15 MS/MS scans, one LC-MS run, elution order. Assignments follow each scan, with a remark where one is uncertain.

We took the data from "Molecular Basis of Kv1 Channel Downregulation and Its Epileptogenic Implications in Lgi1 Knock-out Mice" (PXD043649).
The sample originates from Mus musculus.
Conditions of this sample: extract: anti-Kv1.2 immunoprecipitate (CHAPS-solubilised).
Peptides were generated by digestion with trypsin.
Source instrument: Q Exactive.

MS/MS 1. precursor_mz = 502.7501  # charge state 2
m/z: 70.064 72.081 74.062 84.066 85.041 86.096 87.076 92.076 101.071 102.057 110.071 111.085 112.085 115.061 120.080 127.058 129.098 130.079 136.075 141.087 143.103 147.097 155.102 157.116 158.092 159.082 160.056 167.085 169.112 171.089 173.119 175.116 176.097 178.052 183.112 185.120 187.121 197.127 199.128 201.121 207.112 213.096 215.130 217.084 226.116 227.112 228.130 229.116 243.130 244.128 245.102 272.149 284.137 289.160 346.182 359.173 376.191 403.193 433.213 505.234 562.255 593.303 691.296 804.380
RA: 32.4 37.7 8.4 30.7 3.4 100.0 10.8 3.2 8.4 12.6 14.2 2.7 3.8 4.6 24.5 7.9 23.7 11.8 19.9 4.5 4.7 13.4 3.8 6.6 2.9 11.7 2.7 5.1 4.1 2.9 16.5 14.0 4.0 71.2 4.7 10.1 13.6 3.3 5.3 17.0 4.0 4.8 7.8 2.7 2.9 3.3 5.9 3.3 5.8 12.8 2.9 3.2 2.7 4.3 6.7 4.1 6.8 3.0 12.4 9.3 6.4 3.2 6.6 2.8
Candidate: LSE(+57.02)ELSGGR (prob. 20%); LSEE(+57.02)LSGGR (prob. 15%)
Same sequence; the site is what is uncertain.
Annotated peaks (first sequence): L/I immonium 86.096, R-NH3 immonium 112.085, y1-NH3 158.092, y1 175.116, b2-H2O 183.112, b2 201.121, y3 289.160, y4 376.191, y7 804.380

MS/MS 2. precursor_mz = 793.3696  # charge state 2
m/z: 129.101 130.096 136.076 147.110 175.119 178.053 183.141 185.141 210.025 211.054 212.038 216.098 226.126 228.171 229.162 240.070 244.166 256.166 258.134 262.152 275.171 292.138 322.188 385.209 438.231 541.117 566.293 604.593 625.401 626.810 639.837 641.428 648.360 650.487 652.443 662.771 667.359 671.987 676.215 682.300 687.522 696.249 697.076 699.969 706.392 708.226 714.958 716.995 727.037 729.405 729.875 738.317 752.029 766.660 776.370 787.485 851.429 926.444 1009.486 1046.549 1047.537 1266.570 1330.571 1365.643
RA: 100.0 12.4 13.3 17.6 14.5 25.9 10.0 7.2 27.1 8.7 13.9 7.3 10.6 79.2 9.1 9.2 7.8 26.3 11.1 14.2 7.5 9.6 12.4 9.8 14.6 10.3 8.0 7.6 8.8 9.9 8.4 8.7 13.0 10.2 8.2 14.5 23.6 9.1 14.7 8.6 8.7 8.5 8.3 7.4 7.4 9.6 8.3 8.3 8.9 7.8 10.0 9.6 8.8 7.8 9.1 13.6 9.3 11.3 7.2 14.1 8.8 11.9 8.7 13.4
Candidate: (+57.02)-VVEQM(+15.99)C(+57.02)VTQYQK (prob. 70%)
Annotated peaks: a1 129.101, Y immonium 136.076, y1 147.110, a2 228.171, b2 256.166, y2 275.171, b3 385.209, y3 438.231, y4 566.293, y7 926.444, y10 1330.571, y11-CH4SO 1365.643

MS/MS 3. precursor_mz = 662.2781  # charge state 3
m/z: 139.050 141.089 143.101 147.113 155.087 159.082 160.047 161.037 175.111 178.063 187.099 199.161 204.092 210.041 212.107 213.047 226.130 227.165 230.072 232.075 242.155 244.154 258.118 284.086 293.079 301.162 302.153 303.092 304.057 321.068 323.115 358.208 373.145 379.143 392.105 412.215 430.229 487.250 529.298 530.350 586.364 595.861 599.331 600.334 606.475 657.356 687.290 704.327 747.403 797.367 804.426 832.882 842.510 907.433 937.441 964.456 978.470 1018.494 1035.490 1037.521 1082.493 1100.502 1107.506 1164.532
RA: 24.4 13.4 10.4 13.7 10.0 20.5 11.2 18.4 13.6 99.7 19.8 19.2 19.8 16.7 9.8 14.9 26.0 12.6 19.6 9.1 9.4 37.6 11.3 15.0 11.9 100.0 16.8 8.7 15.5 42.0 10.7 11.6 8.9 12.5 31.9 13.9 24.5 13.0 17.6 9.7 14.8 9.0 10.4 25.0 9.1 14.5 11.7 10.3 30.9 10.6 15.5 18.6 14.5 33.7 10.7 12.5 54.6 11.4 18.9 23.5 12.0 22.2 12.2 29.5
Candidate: C(+57.02)C(+57.02)AADDKE(+57.02)AC(+57.02)FAVEGPK (prob. 40%); C(+57.02)C(+57.02)AADD(+57.02)KEAC(+57.02)FAVEGPK (prob. 20%); C(+57.02)C(+57.02)AADDK(+57.02)EAC(+57.02)FAVEGPK (prob. 10%)
Same sequence; the site is what is uncertain.
Annotated peaks (first sequence): y1 147.113, b2 321.068, internal-AC(+57.02)F 379.143, b3 392.105, y4-H2O 412.215, y4 430.229, y5 529.298, y6 600.334, y12++ 704.327, y7 747.403, y14++ 797.367, y15++ 832.882, y8 907.433, y9 978.470, y10 1164.532

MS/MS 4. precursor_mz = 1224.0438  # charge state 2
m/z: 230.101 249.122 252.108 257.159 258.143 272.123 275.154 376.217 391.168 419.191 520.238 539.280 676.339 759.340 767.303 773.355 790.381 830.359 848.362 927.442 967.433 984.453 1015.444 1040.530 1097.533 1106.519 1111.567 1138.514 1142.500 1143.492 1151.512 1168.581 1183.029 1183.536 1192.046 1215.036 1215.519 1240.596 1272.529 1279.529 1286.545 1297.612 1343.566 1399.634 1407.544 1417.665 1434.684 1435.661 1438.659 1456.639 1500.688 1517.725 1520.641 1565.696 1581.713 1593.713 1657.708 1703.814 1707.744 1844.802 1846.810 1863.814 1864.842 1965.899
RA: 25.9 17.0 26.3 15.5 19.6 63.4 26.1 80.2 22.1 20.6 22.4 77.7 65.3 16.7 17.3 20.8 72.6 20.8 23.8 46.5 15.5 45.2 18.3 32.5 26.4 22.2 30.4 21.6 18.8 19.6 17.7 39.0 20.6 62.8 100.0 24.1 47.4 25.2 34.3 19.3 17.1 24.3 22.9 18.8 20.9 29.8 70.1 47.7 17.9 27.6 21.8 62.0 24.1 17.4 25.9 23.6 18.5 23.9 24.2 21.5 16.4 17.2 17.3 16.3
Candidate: GDVFTC(+57.02)SVM(+15.99)H(+57.02)EALHNHYTQK (prob. 40%); GDVFTC(+57.02)SVM(+15.99)HE(+57.02)ALHNHYTQK (prob. 25%)
Same sequence; the site is what is uncertain.
Annotated peaks (first sequence): internal-FT 249.122, internal-HN 252.108, y2-H2O 257.159, y2-NH3 258.143, b3 272.123, y3 376.217, b4 419.191, b5 520.238, y4 539.280, y5 676.339, b7 767.303, y6-NH3 773.355, y6 790.381, b8-H2O 848.362, y7 927.442, y8 1040.530, y9 1111.567, prec-CH4SO++ 1192.046, prec-H2O++ 1215.036, prec-NH3++ 1215.519, y10 1240.596, b11-CH4SO 1272.529, b12-CH4SO 1343.566, b12 1407.544, y11-NH3 1417.665, y11 1434.684, b13-CH4SO 1456.639, y12-CH4SO 1517.725, b13 1520.641, y12 1581.713, b14-CH4SO 1593.713, b14 1657.708, y14-CH4SO 1703.814, b15-CH4SO 1707.744, b16-CH4SO 1844.802

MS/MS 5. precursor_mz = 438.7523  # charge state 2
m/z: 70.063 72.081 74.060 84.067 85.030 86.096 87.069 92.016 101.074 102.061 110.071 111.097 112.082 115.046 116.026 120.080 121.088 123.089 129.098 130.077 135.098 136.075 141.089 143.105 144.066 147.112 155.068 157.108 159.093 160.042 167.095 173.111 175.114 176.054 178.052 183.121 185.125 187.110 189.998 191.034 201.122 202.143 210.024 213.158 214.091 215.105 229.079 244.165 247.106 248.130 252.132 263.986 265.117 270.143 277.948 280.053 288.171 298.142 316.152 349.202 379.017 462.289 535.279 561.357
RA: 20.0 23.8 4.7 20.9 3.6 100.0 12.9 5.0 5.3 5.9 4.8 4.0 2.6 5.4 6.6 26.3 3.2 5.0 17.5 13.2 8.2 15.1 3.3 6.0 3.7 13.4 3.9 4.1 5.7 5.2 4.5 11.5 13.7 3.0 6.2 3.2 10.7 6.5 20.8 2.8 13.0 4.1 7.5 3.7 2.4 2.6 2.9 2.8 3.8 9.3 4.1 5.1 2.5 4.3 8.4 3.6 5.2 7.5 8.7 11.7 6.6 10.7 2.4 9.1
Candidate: (+27.99)-SSLVITTK (prob. 30%); SS(+27.99)LVITTK (prob. 10%); S(+27.99)SLVITTK (prob. 5%)
Same sequence; the site is what is uncertain.
Annotated peaks (first sequence): V immonium 72.081, T immonium 74.060, L/I immonium 86.096, y1 147.112, b3 316.152, y4 462.289, y5 561.357

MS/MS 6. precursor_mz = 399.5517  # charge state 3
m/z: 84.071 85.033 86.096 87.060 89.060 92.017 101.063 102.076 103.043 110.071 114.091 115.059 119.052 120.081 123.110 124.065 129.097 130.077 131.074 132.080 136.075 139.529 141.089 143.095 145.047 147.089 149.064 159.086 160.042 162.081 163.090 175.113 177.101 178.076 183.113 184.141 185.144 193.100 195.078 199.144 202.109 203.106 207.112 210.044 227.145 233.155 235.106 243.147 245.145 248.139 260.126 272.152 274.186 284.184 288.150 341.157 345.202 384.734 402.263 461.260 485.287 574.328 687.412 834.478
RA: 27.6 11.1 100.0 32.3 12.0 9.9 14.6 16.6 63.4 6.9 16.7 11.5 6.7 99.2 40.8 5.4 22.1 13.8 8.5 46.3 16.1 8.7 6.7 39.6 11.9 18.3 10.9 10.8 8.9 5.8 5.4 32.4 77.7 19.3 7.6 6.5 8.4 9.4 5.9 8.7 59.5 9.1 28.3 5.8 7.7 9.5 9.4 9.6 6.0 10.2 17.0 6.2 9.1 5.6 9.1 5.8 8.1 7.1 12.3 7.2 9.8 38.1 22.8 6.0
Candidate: FSQFID(+57.02)VKR (prob. 35%); FSQFIDVK(+57.02)R (prob. 15%)
Same sequence; the site is what is uncertain.
Annotated peaks (first sequence): L/I immonium 86.096, F immonium 120.081, a2 207.112, b2 235.106, y4 574.328, y5 687.412, y6 834.478

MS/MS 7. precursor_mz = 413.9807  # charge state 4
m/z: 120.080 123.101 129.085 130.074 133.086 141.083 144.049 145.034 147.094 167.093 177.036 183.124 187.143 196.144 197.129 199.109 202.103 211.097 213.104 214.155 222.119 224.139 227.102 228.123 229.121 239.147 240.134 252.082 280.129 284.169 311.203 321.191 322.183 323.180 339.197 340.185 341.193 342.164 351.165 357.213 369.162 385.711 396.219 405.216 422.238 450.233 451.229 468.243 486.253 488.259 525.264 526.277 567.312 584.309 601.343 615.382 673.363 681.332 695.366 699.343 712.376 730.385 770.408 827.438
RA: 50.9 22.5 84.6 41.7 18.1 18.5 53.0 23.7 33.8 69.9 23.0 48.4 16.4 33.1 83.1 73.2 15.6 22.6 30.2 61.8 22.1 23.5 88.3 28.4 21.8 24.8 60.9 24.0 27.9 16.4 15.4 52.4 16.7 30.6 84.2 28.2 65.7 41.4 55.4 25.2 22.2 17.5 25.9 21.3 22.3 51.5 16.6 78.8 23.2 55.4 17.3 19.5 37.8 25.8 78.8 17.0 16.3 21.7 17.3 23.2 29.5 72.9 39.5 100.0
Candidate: EKVEVQLPELFH(+57.02)K (prob. 70%)
Annotated peaks: F immonium 120.080, b2-H2O 240.134, y2-H2O 323.180, b3-H2O 339.197, b3-NH3 340.185, y2 341.193, b3 357.213, b4-H2O 468.243, b4 486.253, y3 488.259, y8-NH3++ 526.277, b5-H2O 567.312, y4 601.343, internal-PELFH(+57.02) 681.332, b6-H2O 695.366, y5-H2O 712.376, y5 730.385, y6 827.438

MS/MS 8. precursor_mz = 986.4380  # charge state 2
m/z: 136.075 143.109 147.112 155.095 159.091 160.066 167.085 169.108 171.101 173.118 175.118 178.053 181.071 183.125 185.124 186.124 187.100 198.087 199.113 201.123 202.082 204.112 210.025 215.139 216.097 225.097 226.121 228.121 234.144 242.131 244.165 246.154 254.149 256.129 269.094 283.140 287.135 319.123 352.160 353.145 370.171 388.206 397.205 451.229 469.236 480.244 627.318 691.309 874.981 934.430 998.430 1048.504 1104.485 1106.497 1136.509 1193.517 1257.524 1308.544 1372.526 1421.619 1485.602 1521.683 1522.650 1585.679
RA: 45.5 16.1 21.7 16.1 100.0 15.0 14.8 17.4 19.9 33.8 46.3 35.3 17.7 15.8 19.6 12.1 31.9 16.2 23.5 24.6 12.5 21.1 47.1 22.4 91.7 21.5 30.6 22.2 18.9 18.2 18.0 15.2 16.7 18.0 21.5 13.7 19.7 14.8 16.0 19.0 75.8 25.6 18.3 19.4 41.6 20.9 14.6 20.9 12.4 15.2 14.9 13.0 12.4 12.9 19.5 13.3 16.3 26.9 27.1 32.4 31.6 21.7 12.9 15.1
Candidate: NTATVLDSD(+57.02)GSYFM(+15.99)YSK (prob. 65%); NTATVLD(+57.02)SDGSYFM(+15.99)YSK (prob. 5%)
Same sequence; the site is what is uncertain.
Annotated peaks (first sequence): Y immonium 136.075, y1 147.112, b2-H2O 198.087, b2 216.097, y2 234.144, b3 287.135, b4-H2O 370.171, y3 397.205, b5-H2O 469.236, y4-CH4SO 480.244, y5 691.309, y8-CH4SO 934.430, y8 998.430, y10 1257.524, y11 1372.526, y12-CH4SO 1421.619, y12 1485.602

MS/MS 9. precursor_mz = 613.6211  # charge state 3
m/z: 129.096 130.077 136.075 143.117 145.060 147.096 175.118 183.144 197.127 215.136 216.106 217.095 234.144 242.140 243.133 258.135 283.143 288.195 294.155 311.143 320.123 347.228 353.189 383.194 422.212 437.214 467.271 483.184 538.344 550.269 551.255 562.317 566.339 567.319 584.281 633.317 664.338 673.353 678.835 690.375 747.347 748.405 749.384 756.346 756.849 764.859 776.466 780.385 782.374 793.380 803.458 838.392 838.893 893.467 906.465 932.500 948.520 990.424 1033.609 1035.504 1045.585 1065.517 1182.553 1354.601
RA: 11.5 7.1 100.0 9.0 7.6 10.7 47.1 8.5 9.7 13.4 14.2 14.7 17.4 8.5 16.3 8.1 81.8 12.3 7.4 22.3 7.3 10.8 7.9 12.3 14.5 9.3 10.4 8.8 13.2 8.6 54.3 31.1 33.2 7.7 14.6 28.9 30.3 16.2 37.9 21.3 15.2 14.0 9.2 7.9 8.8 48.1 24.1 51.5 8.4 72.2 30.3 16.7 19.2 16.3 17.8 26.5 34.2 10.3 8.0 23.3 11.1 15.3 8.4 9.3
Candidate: YFD(+57.02)PLRNEYFFDR (prob. 90%)
Calculated mass: 1837.8424 Da | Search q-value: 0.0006
Annotated peaks: Y immonium 136.075, y1 175.118, a2 283.143, internal-D(+57.02)PL 383.194, y3 437.214, b3 483.184, y4 584.281, y10++ 678.835, y5 747.347, y11-NH3++ 756.346, y11-NH3++ 13C 756.849, y11++ 764.859, y12++ 838.392, y12++ 13C 838.893, y7 990.424

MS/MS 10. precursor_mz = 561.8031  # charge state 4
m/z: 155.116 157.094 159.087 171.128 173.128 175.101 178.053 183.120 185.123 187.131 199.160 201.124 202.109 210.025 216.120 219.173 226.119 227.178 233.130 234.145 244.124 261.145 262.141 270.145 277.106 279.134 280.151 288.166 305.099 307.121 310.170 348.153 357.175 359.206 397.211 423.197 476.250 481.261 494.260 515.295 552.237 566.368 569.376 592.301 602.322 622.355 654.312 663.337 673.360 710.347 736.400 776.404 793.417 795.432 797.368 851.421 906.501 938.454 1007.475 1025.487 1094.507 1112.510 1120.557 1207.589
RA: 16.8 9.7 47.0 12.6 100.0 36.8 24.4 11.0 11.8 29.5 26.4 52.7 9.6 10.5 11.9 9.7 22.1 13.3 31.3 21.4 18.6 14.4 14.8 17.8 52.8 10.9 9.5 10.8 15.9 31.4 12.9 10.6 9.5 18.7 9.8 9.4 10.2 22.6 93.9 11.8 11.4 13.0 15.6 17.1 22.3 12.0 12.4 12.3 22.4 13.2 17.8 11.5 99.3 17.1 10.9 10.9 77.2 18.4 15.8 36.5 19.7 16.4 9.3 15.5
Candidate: LSSSIVHE(+57.02)IDSILGNKPYSK (prob. 15%); LSSSIVH(+57.02)EIDSILGNKPYSK (prob. 15%); LSSSIVHEID(+57.02)SILGNKPYSK (prob. 10%)
Same sequence; the site is what is uncertain.
Annotated peaks (first sequence): a2 173.128, b2 201.124, y2 234.145, b3-H2O 270.145, internal-PYS 348.153, b4-H2O 357.175, y3 397.211, internal-VHE(+57.02) 423.197, y4-H2O 476.250, y4 494.260, internal-HE(+57.02)ID 552.237, y11-H2O++ 602.322, y5 622.355, y6 736.400, y7-NH3 776.404, y7 793.417, y8 906.501, b10-H2O 1120.557, b11-H2O 1207.589

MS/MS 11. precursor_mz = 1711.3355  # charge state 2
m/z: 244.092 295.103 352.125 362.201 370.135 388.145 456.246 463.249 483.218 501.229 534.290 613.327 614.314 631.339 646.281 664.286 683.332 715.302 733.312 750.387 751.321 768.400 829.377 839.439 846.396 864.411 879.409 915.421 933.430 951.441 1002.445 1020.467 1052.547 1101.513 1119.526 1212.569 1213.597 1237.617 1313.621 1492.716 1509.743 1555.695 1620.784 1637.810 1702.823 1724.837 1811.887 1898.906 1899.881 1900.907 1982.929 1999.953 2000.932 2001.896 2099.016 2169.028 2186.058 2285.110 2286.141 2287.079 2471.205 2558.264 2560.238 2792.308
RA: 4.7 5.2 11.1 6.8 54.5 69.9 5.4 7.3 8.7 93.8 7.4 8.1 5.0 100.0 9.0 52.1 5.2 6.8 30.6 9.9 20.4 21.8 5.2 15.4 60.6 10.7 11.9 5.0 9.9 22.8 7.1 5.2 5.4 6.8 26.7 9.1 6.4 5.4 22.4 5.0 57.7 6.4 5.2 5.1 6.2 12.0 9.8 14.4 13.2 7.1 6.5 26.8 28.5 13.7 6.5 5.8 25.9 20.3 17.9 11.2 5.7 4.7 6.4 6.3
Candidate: (+27.99)-QSSGLYSLSSVVSVTSSSQPVTC(+57.02)NVAHPATNTK (prob. 90%)
Calculated mass: 3420.6467 Da | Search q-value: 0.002
Annotated peaks: b2 244.092, y3 362.201, b4-H2O 370.135, b4 388.145, y4 463.249, b5-H2O 483.218, b5 501.229, y5 534.290, y6-H2O 613.327, y6-NH3 614.314, y6 631.339, b6-H2O 646.281, b6 664.286, b7-H2O 733.312, y7-H2O 750.387, b7 751.321, y7 768.400, y8 839.439, b8-H2O 846.396, b8 864.411, b9-H2O 933.430, b9 951.441, b10-H2O 1020.467, y10 1052.547, b11-H2O 1119.526, y11 1212.569, y12 1313.621, y14-NH3 1492.716, y14 1509.743, y15-NH3 1620.784, y15 1637.810, prec-NH3++ 1702.823, y16 1724.837, y17 1811.887, y18 1898.906, y19-NH3 1982.929, y19 1999.953, y20 2099.016, y21-NH3 2169.028, y21 2186.058, y22 2285.110, y24 2471.205, y25 2558.264

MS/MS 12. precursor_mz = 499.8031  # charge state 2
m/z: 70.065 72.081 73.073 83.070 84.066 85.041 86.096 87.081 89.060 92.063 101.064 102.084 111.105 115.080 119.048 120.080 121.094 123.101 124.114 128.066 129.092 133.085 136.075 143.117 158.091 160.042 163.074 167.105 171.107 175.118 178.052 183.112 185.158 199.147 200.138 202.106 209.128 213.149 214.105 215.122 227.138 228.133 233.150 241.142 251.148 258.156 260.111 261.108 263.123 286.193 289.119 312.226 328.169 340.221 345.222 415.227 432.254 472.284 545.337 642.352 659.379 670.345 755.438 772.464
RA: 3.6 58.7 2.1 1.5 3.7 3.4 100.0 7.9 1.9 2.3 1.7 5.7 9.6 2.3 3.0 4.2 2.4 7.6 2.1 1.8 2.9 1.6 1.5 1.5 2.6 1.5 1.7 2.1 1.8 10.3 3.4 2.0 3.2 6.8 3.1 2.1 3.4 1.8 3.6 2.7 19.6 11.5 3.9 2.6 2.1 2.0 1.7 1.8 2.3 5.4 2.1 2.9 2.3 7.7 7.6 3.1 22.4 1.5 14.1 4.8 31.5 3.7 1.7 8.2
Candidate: (+27.99)-VVINISGLR (prob. 85%)
Calculated mass: 997.5920 Da | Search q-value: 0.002
Annotated peaks: V immonium 72.081, L/I immonium 86.096, y1-NH3 158.091, y1 175.118, internal-IN-CO 200.138, b2-H2O 209.128, b2 227.138, internal-IN 228.133, a3 312.226, b3 340.221, y3 345.222, y4-NH3 415.227, y4 432.254, y5 545.337, y6-NH3 642.352, y6 659.379, y7-NH3 755.438, y7 772.464

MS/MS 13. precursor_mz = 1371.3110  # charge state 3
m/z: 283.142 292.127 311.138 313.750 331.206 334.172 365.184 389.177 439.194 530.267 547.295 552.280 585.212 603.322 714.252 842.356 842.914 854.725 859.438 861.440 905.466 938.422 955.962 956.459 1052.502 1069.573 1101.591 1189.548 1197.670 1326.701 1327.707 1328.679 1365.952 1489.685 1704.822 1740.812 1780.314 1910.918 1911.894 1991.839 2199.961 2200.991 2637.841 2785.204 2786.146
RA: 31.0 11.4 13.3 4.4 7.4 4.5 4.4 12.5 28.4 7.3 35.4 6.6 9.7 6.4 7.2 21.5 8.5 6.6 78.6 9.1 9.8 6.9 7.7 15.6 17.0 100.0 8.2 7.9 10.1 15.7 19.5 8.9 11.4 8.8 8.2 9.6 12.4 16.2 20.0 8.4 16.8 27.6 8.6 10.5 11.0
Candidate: FYQLGEEALAAFREDEGC(+57.02)LPEGGEDEKPLPSQPFQR as its M+2 isotope (prob. 90%)
Calculated mass: 4108.9113 Da | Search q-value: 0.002 | Species: Mus musculus
Annotated peaks: a2 283.142, internal-YQ 292.127, b2 311.138, b3 439.194, y4-NH3 530.267, y4 547.295, b4 552.280, internal-PEGGED 585.212, y15++ 842.914, y7 859.438, b8 938.422, y17++ 955.962, y17++ 13C 956.459, y9 1069.573, y10 1197.670, y11 1326.701, y11 13C 1327.707, b15 1740.812, y17 1910.918

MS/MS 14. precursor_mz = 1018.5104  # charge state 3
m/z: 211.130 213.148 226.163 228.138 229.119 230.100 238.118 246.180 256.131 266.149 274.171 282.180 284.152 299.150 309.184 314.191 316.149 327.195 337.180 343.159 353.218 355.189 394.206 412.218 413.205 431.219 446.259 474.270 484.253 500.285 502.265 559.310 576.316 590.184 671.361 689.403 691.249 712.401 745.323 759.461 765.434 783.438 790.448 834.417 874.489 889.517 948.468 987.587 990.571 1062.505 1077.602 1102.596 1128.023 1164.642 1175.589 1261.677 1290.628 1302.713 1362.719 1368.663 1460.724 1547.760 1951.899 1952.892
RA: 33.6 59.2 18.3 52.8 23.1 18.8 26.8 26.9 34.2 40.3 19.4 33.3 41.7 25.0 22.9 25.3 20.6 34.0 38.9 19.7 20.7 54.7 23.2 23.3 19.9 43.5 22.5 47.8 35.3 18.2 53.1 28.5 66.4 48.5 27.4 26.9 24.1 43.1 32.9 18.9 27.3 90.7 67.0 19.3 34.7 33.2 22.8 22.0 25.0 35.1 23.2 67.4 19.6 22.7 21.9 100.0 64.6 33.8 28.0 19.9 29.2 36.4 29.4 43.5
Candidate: AQTTAPSVYPLAPGC(+57.02)GDTTSSTVTLGC(+57.02)LVK as its M+1 isotope (prob. 85%)
Calculated mass: 3051.4893 Da | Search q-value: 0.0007
Annotated peaks: y2 246.180, y4-NH3 502.265, y5 576.316, y6 689.403, y7 790.448, y8 889.517, y9 990.571, y10 1077.602, y11 1164.642, y25++ 1290.628

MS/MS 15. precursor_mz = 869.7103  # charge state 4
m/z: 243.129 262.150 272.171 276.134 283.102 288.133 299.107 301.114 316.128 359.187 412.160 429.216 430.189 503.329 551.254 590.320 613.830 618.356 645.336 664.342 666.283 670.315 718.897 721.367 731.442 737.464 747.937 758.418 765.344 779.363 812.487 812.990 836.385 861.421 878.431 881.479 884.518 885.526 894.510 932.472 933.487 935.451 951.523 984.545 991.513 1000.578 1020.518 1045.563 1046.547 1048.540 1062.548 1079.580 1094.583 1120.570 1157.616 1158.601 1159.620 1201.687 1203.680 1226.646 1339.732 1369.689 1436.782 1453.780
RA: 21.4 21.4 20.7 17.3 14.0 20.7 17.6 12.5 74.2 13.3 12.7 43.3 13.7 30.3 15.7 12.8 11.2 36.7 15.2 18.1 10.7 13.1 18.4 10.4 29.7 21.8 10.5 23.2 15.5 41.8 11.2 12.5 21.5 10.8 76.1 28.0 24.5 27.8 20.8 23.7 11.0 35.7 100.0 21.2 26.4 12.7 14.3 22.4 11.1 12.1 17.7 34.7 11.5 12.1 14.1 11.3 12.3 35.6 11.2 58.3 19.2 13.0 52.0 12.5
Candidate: WELLQQM(+15.99)NVGTRPIN(+0.98)LEPIFQGYIDSLKR (prob. 55%); WELLQQM(+15.99)NVGTRPINLEPIFQGYIDSLKR as its M+1 isotope (prob. 10%); WELLQQM(+15.99)N(+0.98)VGTRPINLEPIFQGYIDSLKR (prob. 10%)
Annotated peaks (first sequence): internal-FQ 276.134, a2 288.133, b2 316.128, b3 429.216, y4 503.329, y10++ 613.830, y5 618.356, y12++ 718.897, y6 731.442, y7 894.510, y8 951.523, b17++ 1020.518, y9-NH3 1062.548, y9 1079.580, y20++ 1159.620, y10 1226.646, y11 1339.732, y12 1436.782